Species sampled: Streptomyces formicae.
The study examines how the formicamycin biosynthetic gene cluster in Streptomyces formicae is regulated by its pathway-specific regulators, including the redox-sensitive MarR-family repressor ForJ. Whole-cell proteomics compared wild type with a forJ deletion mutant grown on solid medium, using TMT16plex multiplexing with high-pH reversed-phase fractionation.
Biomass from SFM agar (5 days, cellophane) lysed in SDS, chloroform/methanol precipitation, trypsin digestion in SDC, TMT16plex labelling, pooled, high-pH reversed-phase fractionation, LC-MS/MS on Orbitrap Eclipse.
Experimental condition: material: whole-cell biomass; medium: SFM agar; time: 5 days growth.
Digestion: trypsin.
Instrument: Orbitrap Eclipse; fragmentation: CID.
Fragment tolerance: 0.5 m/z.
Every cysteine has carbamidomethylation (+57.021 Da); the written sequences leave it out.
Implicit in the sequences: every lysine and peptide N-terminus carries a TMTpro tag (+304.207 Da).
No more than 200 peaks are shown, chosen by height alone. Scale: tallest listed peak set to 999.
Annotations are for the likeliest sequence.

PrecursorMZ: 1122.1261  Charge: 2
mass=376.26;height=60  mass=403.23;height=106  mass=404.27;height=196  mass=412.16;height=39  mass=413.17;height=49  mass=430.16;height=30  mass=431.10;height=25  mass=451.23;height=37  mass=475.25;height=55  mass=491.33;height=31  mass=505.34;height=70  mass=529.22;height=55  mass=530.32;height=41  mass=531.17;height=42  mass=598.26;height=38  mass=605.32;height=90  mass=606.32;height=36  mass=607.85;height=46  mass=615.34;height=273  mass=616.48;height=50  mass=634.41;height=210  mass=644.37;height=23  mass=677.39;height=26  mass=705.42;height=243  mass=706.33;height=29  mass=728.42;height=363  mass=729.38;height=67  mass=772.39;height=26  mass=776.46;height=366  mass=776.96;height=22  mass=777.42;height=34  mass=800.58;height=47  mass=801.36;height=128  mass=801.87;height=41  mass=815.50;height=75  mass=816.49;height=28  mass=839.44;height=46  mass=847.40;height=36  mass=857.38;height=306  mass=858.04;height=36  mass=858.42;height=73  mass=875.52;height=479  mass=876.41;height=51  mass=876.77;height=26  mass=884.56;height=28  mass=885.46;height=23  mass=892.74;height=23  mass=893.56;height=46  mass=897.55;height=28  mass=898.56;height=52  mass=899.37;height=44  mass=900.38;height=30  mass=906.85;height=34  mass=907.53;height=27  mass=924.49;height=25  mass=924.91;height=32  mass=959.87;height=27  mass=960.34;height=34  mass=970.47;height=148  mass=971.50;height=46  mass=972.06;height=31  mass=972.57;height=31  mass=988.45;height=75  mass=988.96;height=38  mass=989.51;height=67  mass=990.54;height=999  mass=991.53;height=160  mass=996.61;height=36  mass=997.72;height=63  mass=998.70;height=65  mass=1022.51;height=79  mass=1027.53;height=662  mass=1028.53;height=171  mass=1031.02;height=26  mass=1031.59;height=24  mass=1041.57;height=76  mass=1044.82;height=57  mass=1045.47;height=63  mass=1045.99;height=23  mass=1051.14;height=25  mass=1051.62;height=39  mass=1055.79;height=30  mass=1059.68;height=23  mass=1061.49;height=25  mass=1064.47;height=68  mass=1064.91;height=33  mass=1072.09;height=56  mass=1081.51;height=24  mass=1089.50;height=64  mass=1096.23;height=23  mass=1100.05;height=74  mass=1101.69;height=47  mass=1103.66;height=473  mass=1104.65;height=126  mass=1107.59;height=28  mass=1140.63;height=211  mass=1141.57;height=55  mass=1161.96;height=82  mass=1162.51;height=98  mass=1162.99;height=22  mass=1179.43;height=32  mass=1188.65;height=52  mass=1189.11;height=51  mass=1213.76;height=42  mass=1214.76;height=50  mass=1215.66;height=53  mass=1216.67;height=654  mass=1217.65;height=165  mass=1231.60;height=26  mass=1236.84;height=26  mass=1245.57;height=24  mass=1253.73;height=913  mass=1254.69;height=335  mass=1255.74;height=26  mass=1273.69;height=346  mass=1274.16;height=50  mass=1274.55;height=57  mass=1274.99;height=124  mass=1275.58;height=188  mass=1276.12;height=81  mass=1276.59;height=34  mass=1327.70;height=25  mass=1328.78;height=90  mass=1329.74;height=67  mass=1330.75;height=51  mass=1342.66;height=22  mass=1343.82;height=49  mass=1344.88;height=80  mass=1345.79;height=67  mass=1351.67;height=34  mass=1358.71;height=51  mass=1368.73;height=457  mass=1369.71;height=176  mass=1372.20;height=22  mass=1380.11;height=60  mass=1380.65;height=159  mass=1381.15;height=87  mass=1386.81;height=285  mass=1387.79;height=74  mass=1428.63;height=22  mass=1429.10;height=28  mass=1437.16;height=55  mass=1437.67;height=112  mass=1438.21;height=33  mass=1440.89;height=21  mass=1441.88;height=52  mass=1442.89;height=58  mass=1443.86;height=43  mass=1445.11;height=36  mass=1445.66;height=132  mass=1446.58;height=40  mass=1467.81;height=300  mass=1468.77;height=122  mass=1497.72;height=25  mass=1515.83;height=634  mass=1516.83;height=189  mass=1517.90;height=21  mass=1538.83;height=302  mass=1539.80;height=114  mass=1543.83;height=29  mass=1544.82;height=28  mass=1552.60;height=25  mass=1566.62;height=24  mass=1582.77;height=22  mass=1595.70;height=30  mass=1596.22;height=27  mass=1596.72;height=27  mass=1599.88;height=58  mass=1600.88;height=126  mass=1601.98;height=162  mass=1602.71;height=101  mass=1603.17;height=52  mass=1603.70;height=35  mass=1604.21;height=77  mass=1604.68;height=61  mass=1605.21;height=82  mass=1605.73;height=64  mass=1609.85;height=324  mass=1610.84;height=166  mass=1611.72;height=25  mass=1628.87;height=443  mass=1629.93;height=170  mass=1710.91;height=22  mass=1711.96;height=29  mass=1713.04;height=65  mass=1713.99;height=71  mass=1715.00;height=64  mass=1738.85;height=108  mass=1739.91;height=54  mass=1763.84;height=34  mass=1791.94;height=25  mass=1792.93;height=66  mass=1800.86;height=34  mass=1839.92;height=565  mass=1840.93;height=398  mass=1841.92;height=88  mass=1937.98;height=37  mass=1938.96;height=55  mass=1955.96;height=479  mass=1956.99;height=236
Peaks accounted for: b7+ at 990.54 | y11+ at 1253.73 | y9+ at 1027.53 | b9+ at 1216.67 | b12+ at 1515.83 | y17+ at 1839.92 | b6+ at 875.52 | b16+ at 1955.96 | b8+ at 1103.66 | y12+ at 1368.73 | b13+ at 1628.87 | b5+ at 776.46 | y6+ at 728.42 | b10+ at 1273.69 | y11+ iso1 at 1254.69 | y15+ at 1609.85 | y7+ at 857.38 | y14+ at 1538.83 | y13+ at 1467.81 | b11+ at 1386.81 | y5+ at 615.34 | b4+ at 705.42 | b16+ iso1 at 1956.99 | y10+ at 1140.63 | b3+ at 634.41 | b1+ at 404.27 | b12+ iso1 at 1516.83 | y12+ iso1 at 1369.71 | y9+ iso1 at 1028.53 | b13+ iso1 at 1629.93 | y15+ iso1 at 1610.84 | b9+ iso1 at 1217.65 | b7+ iso1 at 991.53 | y8+ at 970.47 | b8+ iso1 at 1104.65 | y13+ iso1 at 1468.77 | y14+ iso1 at 1539.80 | y16+ at 1738.85 | y3+ at 403.23 | b11+ iso1 at 1387.79 | b2+ at 505.34 | y6+ iso1 at 729.38 | a1+ at 376.26 | y10+ iso1 at 1141.57 | y16+ iso1 at 1739.91 | b6+ iso1 at 876.41 | y7-H2O+ at 839.44 | y8+ iso1 at 971.50 | y5-NH3+ at 598.26 | y12-NH3+ at 1351.67 | b4+ iso1 at 706.33 | a4+ at 677.39
Peptide call: VTEAAVDLLGLELPDDIR (prob. 99%)
PTMs: only the fixed ones; Monoisotopic mass: 2242.2381 Da; Cleavages seen: 15 of 17; Protein match: Uncharacterized protein (KY5_0905c, A0A291Q325); Protein positions: 217-234; Species: Streptomyces formicae; Residues whose order the peaks leave open: P14-D15, I17-R18